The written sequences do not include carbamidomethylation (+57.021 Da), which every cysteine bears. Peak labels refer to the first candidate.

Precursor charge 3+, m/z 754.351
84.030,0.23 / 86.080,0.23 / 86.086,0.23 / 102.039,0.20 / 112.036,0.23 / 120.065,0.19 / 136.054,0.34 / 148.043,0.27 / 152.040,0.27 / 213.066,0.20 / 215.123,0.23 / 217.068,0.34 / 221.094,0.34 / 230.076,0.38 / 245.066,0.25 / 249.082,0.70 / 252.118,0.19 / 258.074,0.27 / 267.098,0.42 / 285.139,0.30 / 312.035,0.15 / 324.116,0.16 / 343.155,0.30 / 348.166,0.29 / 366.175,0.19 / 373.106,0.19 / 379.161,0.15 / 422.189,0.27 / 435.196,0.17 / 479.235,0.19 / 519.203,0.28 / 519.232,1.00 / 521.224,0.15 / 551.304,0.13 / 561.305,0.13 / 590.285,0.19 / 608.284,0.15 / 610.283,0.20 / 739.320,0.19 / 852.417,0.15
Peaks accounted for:
m/z 519.232: y4+
m/z 739.320: y6+ +GY
m/z 852.417: y7+ +L
m/z 366.175: b3+ +EHV
m/z 608.284: b5+ +NQ
m/z 590.285: b10++
m/z 348.166: b3-H2O+
Suggested sequence: EHVNQLTDELDDLGYPCDK
Confidence in the match: 90%
Runners-up: -
Mods: only the fixed ones | Theoretical neutral mass: 2259.9954 Da | Bond coverage: 6 of 18 | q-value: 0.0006 | Taxon: Bacillus subtilis | Neutral mass: 2260.031 Da | Order not shown by the fragments: E1-V3, N4-Q5, L6-L10, G14-Y15, P16-K19

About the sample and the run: Sample species: Bacillus subtilis. Sample conditions: extract: phosphopeptide enrichment. Enzyme used for proteolysis: trypsin. What were the spectra measured on? TripleTOF 5600.